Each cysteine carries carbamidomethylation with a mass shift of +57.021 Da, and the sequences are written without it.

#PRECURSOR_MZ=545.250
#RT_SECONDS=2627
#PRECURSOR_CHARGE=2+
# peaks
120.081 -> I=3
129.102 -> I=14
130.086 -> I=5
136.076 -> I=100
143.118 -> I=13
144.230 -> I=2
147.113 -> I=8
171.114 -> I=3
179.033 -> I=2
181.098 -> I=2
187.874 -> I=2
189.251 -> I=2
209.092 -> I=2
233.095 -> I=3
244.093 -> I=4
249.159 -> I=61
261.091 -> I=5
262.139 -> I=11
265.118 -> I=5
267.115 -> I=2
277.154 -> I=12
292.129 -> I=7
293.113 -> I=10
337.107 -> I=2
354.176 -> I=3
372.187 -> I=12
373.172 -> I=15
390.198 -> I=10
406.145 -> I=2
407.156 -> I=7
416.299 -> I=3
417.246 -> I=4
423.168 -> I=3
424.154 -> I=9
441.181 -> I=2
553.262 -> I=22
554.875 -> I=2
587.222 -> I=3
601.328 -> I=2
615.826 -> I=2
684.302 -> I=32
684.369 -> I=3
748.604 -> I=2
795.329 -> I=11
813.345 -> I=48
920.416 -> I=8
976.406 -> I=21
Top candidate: LYEMYQDK [99%]
Modified residues: none; Matched intensity: 86%; Bonds covered: 7 of 7; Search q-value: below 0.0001
What each peak is: imm(Y) 136.076, a2 249.159, y6 813.345, y5 684.302, y4 553.262, y7 976.406, y3-NH3 373.172, y1-H2O 129.102, b2 277.154, y3-H2O 372.187, y2 262.139, y6-H2O 795.329, y3 390.198, int(YE) 293.113, int(YEM) 424.154, y1 147.113, int(YQ) 292.129, int(YQD) 407.156, int(YE-CO) 265.118, y1-NH3 130.086, int(EM) 261.091, int(QD) 244.093, int(EM-CO) 233.095, int(MYQ) 423.168, int(YEM-H2O) 406.145

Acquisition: Proteolysis was carried out with trypsin. Spectra were recorded on Orbitrap Exploris 480 using HCD fragmentation.